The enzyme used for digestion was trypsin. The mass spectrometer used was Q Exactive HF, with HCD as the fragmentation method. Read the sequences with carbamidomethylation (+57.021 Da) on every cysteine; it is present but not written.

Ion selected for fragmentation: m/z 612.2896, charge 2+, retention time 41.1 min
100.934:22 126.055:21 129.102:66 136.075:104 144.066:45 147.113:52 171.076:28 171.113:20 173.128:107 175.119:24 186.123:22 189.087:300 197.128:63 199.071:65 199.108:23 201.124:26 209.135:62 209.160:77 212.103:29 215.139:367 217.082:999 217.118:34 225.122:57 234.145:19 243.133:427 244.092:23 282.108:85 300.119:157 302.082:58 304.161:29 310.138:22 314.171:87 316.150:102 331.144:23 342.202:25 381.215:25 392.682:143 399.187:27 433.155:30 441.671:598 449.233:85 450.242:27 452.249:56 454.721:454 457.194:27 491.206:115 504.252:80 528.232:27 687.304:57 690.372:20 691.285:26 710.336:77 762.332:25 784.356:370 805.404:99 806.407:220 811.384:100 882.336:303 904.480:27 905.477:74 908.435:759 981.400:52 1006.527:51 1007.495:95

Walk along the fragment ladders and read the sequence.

Charge 2+ and m/z 612.2896 put the neutral mass of the precursor at 1222.565 Da.

The y ladder begins at 19.018 (water plus a proton) and is read from the C-terminus:
y1 147.113: +128.095 = K
y3 381.215: +234.102 = possibly A + Y, or F + S, or H + P
y4 452.249: +71.034 = A
y6 710.336: +258.087 = a mass that would fit E + E
y7 811.384: +101.048 = T
y8 908.435: +97.051 = P
y9 1007.495: +99.060 = V
Step from the last y ion to MH+: 216.08 = possibly D + T, or E + S

With a proton (1.007) as the starting point, the b ladder from the N-terminus reads:
b2 217.082: +216.075 = possibly D + T, or E + S
b3 316.150: +99.068 = V

From these steps alone: [216.075]VPT[258.087]A[234.102]K.

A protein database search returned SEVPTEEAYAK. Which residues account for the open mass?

216.075: SE, 216.075 by calculation
258.087: EE, 258.085 by calculation
234.102: YA, 234.100 by calculation
Its calculated mass is 1222.572 Da, and the precursor gives 1222.565.

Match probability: 0.90
Peaks accounted for: 147.113 = y(1) | 381.215 = y(3) | 452.249 = y(4) | 710.336 = y(6) | 811.384 = y(7) | 908.435 = y(8) | 454.721 = y(8)++ | 1007.495 = y(9) | 504.252 = y(9)++ | 217.082 = b(2) | 316.150 = b(3) | 129.102 = y(1)-H2O | 201.124 = y(2)-NH3 | 199.071 = b(2)-H2O | 189.087 = a(2) | 171.113 = int(PT-CO) | 197.128 = int(VP) | 199.108 = int(PT) | 457.194 = int(PTEE) | 528.232 = int(PTEEA) | 136.075 = imm. Y